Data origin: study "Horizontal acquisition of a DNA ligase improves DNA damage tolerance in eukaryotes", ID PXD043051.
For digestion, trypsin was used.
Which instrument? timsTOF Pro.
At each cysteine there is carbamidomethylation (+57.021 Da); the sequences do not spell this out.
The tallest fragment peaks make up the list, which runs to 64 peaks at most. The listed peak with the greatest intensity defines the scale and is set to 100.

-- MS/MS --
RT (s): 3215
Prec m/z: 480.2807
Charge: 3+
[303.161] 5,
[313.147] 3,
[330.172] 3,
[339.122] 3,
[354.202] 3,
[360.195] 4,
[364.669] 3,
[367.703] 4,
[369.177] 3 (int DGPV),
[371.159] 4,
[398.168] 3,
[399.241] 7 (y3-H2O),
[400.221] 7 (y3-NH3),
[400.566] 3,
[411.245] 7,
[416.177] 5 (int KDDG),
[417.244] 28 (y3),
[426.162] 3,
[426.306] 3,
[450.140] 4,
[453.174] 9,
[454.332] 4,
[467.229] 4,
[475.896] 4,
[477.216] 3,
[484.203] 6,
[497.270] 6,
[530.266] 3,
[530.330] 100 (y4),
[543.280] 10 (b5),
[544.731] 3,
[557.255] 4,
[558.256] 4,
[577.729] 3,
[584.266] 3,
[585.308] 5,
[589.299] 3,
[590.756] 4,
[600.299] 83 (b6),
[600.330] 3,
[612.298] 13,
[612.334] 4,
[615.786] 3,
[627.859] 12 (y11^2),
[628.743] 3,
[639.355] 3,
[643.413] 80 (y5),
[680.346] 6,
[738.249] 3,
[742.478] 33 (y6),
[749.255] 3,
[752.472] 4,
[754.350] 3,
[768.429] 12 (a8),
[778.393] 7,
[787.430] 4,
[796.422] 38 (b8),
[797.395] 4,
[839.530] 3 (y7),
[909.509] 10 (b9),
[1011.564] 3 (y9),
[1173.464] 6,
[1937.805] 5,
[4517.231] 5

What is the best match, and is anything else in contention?
AIKDDGPVLLELR [99%]

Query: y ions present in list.
y3, y4, y5, y6, y7, y9 and y11.

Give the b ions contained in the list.
b5, b6, b8 and b9.

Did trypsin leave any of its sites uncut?
Yes; the enzyme missed 1, after K3.

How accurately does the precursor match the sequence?
m/z calculated: 480.2803. Resulting error: +0.8 ppm.